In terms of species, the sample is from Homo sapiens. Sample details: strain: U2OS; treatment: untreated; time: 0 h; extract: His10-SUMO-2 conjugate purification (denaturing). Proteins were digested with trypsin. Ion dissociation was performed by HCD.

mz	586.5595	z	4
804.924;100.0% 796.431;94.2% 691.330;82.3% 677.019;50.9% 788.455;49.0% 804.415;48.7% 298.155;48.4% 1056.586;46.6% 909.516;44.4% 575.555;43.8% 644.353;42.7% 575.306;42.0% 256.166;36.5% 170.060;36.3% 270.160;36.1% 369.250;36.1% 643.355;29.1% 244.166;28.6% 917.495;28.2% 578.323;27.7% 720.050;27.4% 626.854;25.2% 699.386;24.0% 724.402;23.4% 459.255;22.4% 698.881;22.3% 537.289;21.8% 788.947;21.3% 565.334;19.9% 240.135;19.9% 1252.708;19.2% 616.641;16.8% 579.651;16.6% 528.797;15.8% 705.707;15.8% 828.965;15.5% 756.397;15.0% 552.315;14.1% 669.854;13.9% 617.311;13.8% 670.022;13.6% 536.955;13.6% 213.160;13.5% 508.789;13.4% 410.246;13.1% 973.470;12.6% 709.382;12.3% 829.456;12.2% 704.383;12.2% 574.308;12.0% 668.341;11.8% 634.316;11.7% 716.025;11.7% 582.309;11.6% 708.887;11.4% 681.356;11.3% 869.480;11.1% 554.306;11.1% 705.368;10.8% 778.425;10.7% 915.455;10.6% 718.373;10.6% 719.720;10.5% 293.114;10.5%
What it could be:
1. WKYEKPDGSPVFIAFRSSTK [confident]
Modified residues: none
Error: +1.3 ppm
Matched intensity: 38%
Backbone bonds with an ion: 11 of 19
Observed mass: 2342.209 Da
Order not fixed by the main ion series: Y3-E4, G8-S9, P10-V11, A14-F15, R16-K20
Peak assignments:
ion	m/z
b2-NH3	298.155
y9^2	528.797
y15^3	536.955
y15^3 iso1	537.289
y5	578.323
y16^3	579.651
parent-NH3^4	582.309
y11^2	626.854
y18^3	677.019
y13^2	698.881
y13^2 iso1	699.386
y19^3	719.720
y14^2	756.397
y7-H2O	778.425
y7	796.431
y15^2	804.924
y8	909.516
y9	1056.586
y11	1252.708